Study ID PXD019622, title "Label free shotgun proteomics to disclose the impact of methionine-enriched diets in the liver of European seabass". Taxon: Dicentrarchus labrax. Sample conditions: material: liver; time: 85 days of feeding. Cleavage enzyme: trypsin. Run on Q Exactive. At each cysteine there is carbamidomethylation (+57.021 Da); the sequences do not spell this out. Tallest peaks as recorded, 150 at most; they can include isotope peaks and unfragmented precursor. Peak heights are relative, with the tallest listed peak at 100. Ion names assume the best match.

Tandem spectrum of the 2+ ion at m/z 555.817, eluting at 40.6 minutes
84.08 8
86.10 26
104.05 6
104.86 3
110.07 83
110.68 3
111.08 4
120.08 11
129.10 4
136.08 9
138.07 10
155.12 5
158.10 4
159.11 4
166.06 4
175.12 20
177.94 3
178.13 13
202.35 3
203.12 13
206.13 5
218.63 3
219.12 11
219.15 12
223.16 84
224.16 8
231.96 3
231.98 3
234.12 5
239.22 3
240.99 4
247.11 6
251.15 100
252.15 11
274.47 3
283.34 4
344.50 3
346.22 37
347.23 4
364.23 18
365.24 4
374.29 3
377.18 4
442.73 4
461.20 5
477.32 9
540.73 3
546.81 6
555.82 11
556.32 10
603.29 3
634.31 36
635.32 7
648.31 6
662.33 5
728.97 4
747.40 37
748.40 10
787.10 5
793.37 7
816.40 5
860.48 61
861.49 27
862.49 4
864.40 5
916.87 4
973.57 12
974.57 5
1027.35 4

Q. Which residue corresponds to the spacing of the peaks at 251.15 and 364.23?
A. With a residue mass of 113.08, leucine or isoleucine (L/I) matches the gap of 113.08.

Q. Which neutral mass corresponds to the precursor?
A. 1109.619 Da, found by subtracting 1.00728 from the m/z and multiplying the difference by 2.

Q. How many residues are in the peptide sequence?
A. A total of 10 residues.

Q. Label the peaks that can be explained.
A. y1 (175.12) | y3 (377.18) | y6 (634.31) | y7 (747.40) | y8 (860.48) | y9 (973.57) | b2 (251.15) | b3 (364.23) | b4 (477.32) | y4-NH3 (461.20) | b3-H2O (346.22) | a2 (223.16) | prec-H2O++ (546.81) | prec++ (555.82) | immonium L/I (86.10) | immonium H (110.07) | immonium H M+1 (111.08) | a2 M+1 (224.16) | b2 M+1 (252.15) | b3-H2O M+1 (347.23) | b3 M+1 (365.24) | prec++ M+1 (556.32) | y6 M+1 (635.32) | y7 M+1 (748.40) | y8 M+1 (861.49) | y8 M+2 (862.49) | y9 M+1 (974.57)

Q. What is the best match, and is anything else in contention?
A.
  HLLIGVTSDR	99%

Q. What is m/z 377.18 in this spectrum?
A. The peak at m/z 377.18 belongs to y3, i.e. the last 3 residues (SDR), charge 1+.

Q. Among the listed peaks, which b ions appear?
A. b2, b3 and b4.